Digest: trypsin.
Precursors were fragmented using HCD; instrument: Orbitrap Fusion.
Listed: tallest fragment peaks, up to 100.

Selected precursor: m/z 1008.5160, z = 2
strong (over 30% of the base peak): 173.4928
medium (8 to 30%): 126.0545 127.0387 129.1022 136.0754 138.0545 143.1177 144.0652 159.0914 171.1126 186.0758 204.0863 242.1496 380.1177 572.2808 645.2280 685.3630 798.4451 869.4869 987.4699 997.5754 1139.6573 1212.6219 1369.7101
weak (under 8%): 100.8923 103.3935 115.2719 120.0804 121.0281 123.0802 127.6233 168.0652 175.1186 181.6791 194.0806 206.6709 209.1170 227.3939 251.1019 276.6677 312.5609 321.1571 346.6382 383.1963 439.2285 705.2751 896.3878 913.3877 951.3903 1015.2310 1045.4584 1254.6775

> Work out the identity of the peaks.
imm(Y) = 136.08, a2+ = 143.12, b2+ = 171.11, y1+ = 175.12, b3+ = 242.15, y2-NH3+ = 321.16, y4+ = 572.28, y5+ = 685.36, y6+ = 798.45, y7+ = 869.49, y8+ = 997.58, y10+ = 1139.66, y11+ = 1254.68, y12+ = 1369.71

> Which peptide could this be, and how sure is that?
* AVAAGNYDDAAKALLAYYR | 0.99

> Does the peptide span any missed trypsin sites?
Yes: after K12 (1 in all).